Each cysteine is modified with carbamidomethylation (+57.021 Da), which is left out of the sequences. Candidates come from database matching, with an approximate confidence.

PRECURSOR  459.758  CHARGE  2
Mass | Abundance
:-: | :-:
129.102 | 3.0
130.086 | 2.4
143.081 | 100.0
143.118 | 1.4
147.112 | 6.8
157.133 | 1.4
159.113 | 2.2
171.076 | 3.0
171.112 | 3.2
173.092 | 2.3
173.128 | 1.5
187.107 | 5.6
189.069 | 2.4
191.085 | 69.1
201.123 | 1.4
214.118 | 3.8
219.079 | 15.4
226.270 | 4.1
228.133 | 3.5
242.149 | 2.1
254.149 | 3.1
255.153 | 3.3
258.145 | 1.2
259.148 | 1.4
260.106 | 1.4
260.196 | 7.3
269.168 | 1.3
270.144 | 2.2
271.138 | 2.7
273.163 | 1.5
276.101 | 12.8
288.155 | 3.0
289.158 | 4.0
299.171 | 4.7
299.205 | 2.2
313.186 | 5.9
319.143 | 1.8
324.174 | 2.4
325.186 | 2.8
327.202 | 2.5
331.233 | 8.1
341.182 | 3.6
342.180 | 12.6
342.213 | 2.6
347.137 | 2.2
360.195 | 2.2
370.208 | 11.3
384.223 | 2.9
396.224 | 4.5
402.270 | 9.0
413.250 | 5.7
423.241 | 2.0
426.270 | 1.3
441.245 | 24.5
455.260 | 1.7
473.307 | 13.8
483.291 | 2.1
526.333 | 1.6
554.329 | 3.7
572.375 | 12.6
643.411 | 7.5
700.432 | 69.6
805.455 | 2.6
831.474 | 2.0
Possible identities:
1) SMGAVAAAIK (prob. 99%)
Formula: C39H71N11O12S
Calculated mass: 917.5004 Da
Matched intensity: 73%
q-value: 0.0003
Protein match: isoleucine--tRNA ligase (CHLRE_16g651750v5, A8J9F3)
Position in protein: 928-937
Fragment assignments:
y1-18	129.102
y1-17	130.086
internal-AA	143.081
internal-AV-28	143.118
y1	147.112
internal-AV	171.112
internal-MG	189.069
a2	191.085
internal-AAA	214.118
b2	219.079
internal-GAV	228.133
internal-AVA	242.149
internal-MGA	260.106
y2	260.196
b3	276.101
internal-GAVA	299.171
internal-AVAA	313.186
a4	319.143
internal-AAAI	327.202
y3	331.233
b4	347.137
y4	402.270
y5	473.307
y6	572.375
y7	643.411
y8	700.432
y9	831.474

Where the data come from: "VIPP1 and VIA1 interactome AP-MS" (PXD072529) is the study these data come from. The study's record names Synechocystis sp. PCC 6803 and Chlamydomonas reinhardtii. Recorded for this sample: extract: co-immunoprecipitation eluate, in-gel trypsin digest. Digestion of the proteins employed trypsin. Fragmented by HCD.